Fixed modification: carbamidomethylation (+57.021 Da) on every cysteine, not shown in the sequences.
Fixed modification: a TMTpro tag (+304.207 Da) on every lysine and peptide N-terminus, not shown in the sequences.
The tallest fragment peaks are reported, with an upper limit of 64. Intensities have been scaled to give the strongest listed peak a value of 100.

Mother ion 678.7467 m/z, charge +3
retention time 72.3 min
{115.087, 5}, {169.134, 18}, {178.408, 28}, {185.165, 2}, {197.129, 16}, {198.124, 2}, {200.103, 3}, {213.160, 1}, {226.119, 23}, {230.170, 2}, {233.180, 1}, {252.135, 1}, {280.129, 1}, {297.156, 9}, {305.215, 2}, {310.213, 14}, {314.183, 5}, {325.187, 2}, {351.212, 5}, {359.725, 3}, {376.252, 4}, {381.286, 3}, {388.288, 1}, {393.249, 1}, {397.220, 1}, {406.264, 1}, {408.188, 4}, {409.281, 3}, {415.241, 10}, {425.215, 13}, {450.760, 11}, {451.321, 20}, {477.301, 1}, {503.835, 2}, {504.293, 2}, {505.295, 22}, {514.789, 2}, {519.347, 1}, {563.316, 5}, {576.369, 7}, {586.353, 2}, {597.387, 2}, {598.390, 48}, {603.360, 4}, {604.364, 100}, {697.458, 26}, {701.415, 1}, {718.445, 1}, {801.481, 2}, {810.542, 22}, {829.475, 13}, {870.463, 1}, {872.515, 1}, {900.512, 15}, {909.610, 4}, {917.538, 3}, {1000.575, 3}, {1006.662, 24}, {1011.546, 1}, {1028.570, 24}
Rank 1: AEVPQAQPVLVFK
Match confidence: very high
Formula: C83[13C]14H158N18[15N]4O24; Theoretical neutral mass: 2033.2170 Da; Precursor mass error: +0.6 ppm; Matched intensity: 81%; Bond coverage: 12 of 12; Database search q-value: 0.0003; Organism: Homo sapiens; Precursor neutral mass: 2033.218 Da; Peptide ends: one end was not made by the enzyme
Peaks accounted for: [(604.364, "b(3)"), (598.390, "y(2)"), (697.458, "y(3)"), (1028.570, "b(7)"), (1006.662, "y(6)"), (226.119, "int(PQ)"), (505.295, "b(2)"), (810.542, "y(4)"), (451.321, "y(1)"), (169.134, "int(VP-CO)"), (197.129, "int(VP)"), (900.512, "b(6)"), (310.213, "int(PVL)"), (425.215, "int(PQAQ)"), (829.475, "b(5)"), (297.156, "int(PQA)"), (576.369, "a(3)"), (376.252, "b(1)"), (909.610, "y(5)"), (200.103, "int(QA)"), (409.281, "int(PVLV)"), (1000.575, "a(7)"), (185.165, "int(VL-CO)"), (325.187, "int(VPQ)"), (305.215, "tag ion"), (503.835, "y(6)++"), (198.124, "int(PQ-CO)"), (586.353, "b(3)-H2O"), (801.481, "a(5)"), (213.160, "int(VL)"), (872.515, "a(6)"), (477.301, "a(2)"), (1011.546, "b(7)-NH3"), (701.415, "b(4)")]

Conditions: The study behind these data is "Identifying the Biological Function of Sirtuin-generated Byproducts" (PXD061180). Sample origin: Homo sapiens. Experimental condition: strain: HCT116; material: cell lysate; extract: soluble fraction after 48-58 °C heat gradient; multiplexed treatments: water control, O-acetyl-ADP-ribose, ADP-ribose, nicotinamide, NAD, AMP (1 mM each). Proteins were subjected to digestion with trypsin. The spectra come from Orbitrap Fusion Lumos, and fragmentation was by HCD.